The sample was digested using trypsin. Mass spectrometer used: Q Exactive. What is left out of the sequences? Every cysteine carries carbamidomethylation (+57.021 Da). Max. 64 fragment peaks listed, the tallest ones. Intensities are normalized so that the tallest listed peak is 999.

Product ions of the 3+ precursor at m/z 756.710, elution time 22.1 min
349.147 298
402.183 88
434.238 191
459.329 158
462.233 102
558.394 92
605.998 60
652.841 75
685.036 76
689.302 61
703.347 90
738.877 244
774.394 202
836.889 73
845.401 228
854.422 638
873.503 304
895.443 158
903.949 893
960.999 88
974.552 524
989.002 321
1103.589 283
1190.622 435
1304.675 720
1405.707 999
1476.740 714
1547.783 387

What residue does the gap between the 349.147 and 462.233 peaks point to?
The gap amounts to 113.086; the matching residue is leucine or isoleucine (L/I) at residue mass 113.084.

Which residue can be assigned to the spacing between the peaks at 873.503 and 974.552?
Here the gap is 101.049, a match for threonine (T) with its residue mass of 101.048.

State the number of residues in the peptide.
Its length is 22 residues.

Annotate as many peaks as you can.
b4 = 349.147, a5 = 434.238, y4 = 459.329, b5 = 462.233, y5 = 558.394, y12(2+) = 652.841, y14(2+) = 738.877, y15(2+) = 774.394, b9-H2O = 845.401, y16(2+) = 854.422, y8 = 873.503, y17-NH3(2+) = 895.443, y17(2+) = 903.949, y9 = 974.552, y19(2+) = 989.002, y10 = 1103.589, y11 = 1190.622, y12 = 1304.675, y13 = 1405.707, y14 = 1476.740, y15 = 1547.783

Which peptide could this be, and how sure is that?
1. GAYGIVCAATNSETGEEVAIKK	99%

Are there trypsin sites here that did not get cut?
The sequence shows 1: after K21.

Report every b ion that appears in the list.
b4 and b5.